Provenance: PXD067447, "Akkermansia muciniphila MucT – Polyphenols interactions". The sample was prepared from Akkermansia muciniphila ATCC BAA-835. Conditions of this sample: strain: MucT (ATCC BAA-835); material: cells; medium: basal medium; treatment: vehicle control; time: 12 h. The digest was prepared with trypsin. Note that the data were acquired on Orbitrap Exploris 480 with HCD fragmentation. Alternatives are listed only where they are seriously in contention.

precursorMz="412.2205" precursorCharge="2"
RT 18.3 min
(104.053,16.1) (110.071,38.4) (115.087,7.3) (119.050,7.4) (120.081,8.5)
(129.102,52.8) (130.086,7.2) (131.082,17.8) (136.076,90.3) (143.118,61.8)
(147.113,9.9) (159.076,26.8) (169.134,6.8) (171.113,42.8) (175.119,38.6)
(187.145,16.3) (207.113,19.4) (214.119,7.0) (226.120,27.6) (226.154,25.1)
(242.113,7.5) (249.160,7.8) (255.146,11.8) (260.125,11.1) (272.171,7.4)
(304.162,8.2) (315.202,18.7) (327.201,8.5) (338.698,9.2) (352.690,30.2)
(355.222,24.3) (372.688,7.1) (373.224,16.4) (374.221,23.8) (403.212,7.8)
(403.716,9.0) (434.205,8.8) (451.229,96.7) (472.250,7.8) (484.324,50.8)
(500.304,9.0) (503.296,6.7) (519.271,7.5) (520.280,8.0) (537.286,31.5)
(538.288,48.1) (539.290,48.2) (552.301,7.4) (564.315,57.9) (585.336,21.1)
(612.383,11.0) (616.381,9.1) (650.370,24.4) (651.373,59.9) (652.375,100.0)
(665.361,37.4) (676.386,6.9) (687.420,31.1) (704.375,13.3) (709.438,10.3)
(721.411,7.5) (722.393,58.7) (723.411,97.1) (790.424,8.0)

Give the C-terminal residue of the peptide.
Arginine, R.

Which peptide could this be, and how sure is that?
TGTIFER
Match confidence: 99%
Next best: n/a

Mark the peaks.
120.081 is imm F, 131.082 is a2+, 159.076 is b2+, 175.119 is y1+, 242.113 is b3-H2O+, 260.125 is b3+, 304.162 is y2+, 352.690 is y6-H2O++, 403.212 is parent-H2O++, 434.205 is y3-NH3+, 451.229 is y3+, 520.280 is b5+, 564.315 is y4+, 665.361 is y5+, 704.375 is y6-H2O+

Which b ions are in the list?
b2, b3 and b5.

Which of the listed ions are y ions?
y1, y2, y3, y4 and y5.

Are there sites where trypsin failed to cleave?
No missed cleavages.

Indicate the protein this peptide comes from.
ISXO2-like transposase domain-containing protein (Amuc_1665, B2UM39), residues 71 to 77.